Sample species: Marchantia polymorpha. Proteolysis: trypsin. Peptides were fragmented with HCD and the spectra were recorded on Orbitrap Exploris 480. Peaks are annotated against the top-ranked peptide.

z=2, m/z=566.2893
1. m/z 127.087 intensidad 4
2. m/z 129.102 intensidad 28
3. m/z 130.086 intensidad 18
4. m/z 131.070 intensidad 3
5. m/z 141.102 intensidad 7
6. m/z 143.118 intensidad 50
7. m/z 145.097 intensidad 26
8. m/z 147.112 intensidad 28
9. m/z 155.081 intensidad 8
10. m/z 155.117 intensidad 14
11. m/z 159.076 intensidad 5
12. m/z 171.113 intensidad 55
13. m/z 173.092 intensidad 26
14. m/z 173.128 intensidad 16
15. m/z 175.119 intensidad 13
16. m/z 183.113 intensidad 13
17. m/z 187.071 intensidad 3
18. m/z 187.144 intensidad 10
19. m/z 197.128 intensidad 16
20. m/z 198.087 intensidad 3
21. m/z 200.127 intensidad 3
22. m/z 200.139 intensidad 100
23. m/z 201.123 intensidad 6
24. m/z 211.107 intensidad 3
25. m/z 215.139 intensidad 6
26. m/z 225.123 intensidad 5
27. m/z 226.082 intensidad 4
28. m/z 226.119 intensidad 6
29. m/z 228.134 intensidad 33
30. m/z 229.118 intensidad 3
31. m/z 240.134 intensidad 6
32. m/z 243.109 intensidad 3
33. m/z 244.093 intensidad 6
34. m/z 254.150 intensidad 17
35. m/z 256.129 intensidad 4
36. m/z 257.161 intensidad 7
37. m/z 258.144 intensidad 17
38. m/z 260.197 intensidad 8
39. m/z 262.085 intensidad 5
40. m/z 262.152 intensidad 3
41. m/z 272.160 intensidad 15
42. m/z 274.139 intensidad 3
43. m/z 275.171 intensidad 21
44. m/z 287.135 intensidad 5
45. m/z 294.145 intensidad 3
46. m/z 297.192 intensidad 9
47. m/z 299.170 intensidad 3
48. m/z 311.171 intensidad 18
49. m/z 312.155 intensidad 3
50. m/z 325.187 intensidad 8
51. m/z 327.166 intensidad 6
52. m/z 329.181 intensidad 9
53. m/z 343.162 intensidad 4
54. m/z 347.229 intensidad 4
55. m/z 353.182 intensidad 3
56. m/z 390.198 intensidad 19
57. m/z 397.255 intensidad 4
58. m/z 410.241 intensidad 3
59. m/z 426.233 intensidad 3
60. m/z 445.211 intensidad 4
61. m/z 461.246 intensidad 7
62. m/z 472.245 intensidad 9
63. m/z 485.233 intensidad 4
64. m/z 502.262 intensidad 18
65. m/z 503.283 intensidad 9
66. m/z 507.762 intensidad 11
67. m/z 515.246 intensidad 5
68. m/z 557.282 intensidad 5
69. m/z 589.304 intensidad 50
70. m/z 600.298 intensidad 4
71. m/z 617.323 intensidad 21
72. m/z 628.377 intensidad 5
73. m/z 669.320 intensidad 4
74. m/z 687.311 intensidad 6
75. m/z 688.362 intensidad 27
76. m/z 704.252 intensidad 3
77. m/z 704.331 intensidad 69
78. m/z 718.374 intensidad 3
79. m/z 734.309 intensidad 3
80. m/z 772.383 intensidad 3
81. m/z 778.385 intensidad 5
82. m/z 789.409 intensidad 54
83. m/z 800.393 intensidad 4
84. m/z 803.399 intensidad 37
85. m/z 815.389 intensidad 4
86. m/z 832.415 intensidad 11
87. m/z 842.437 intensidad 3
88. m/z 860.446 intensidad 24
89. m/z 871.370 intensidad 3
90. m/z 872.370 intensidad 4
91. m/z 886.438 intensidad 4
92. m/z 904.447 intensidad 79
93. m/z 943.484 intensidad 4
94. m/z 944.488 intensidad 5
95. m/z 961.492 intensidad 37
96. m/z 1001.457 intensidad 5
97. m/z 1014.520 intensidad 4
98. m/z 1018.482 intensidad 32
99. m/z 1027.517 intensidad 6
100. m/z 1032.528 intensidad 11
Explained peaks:
y1-H2O: 129.10
y1-NH3: 130.09
a2: 143.12
y1: 147.11
b2: 171.11
y2: 260.20
a3: 272.16
y3: 347.23
precursor-H2O²⁺: 557.28
y6: 718.37
y7-NH3: 815.39
y7: 832.42
b8: 872.37
y9-NH3: 1001.46
y9: 1018.48
ID: IGENQENSLK (high)
Formula: C46H78N14O19 | Precursor mass error: +6.4 ppm | Bond coverage: 7 of 9 | Species: Marchantia polymorpha | Order taken from the database: Q5-N7
Likely interfering peptide: VATATANLDQK (2+, m/z 566.31): y2 275.17, y3 390.20, y4 503.28, y5 617.32, y6 688.36, y7 789.41, y8 860.45, y9 961.49, y10 1032.53